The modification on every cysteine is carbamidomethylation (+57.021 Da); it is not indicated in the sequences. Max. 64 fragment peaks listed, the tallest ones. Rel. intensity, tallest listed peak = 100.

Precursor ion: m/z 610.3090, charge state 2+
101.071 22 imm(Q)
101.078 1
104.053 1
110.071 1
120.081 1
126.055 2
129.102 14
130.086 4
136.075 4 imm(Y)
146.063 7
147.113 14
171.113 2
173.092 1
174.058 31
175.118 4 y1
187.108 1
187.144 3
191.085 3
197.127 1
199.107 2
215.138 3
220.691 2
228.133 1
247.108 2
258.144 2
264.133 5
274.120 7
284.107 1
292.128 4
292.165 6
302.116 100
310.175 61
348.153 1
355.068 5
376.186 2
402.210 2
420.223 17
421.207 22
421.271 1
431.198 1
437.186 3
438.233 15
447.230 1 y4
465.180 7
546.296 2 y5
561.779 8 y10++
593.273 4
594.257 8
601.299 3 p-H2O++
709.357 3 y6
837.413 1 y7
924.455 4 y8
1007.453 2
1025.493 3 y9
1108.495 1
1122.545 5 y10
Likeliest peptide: PPTSQYVNASR
Probability: 90%
Modified residues: none
Elemental formula: C52H82N16O18
Theoretical neutral mass: 1218.5993 Da
Precursor error: +3.4 ppm
Share of listed intensity explained: 14%
Bond coverage: 8 of 10
Neutral mass: 1218.603 Da

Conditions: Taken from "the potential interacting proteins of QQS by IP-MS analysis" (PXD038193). The sample is from Arabidopsis thaliana. Sample details: material: anthers; time: flower stage 12-15; genotype: QQS overexpression (35S:QQS-Flag); extract: anti-FLAG immunoprecipitation. Digested with trypsin. Mass spectrometer LTQ, fragmentation HCD.